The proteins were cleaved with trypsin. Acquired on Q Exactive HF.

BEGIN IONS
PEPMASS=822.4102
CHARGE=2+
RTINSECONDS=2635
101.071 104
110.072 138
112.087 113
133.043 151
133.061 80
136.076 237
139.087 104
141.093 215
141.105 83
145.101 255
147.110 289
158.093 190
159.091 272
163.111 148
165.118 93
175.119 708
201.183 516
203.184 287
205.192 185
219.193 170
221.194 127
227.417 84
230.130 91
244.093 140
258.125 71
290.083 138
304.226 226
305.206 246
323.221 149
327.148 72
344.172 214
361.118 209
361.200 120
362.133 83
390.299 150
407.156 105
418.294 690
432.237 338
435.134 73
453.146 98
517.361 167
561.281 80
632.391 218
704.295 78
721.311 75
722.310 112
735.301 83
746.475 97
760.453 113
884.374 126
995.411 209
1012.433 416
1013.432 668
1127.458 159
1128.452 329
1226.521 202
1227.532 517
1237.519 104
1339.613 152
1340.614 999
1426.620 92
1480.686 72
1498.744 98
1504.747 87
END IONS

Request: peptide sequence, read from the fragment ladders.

With a charge of 2+, the precursor at m/z 822.4102 amounts to 1642.806 Da as a neutral molecule.

Series: y; read from: C-terminus; start: water plus a proton (19.018):
y1 175.119: +156.101 = R
y2 361.200: +186.081 = W
y3 432.237: +71.037 = A
y4 561.281: +129.044 = E
y5 721.311: +160.030 = C(+57.02)
y6 884.374: +163.063 = Y
y7 1012.433: +128.059 = Q
y8 1127.458: +115.025 = D
y9 1226.521: +99.063 = V
Step from the last y ion to MH+: 417.29 = L/I with the terminal +304.21

With a proton (1.007) as the starting point, the b ladder from the N-terminus reads:
b1 418.294: +417.287 = L/I with the terminal +304.21
b2 517.361: +99.067 = V
b3 632.391: +115.030 = D
b4 760.453: +128.062 = Q

The sequence assigned to this spectrum is [iTRAQ8plex]-LVDQYC[Carbamidomethyl]EAWR, and its computed mass is 1642.808 Da. The masses do not tell L from I, so that choice is not read from the ladders.

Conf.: almost certain, 99%
Fragment ions: 101.071 = immonium Q; 112.087 = immonium R-NH3; 133.043 = immonium C(cam); 136.076 = immonium Y; 158.093 = y1-NH3+; 159.091 = immonium W; 175.119 = y1+; 344.172 = y2-NH3+; 361.118 = internal C[Carbamidomethyl]EA; 361.200 = y2+; 390.299 = a1+; 407.156 = internal DQY; 418.294 = b1+; 432.237 = y3+; 435.134 = internal YC[Carbamidomethyl]E-H2O; 453.146 = internal YC[Carbamidomethyl]E; 517.361 = b2+; 561.281 = y4+; 632.391 = b3+; 721.311 = y5+; 760.453 = b4+; 884.374 = y6+; 995.411 = y7-NH3+; 1012.433 = y7+; 1127.458 = y8+; 1226.521 = y9+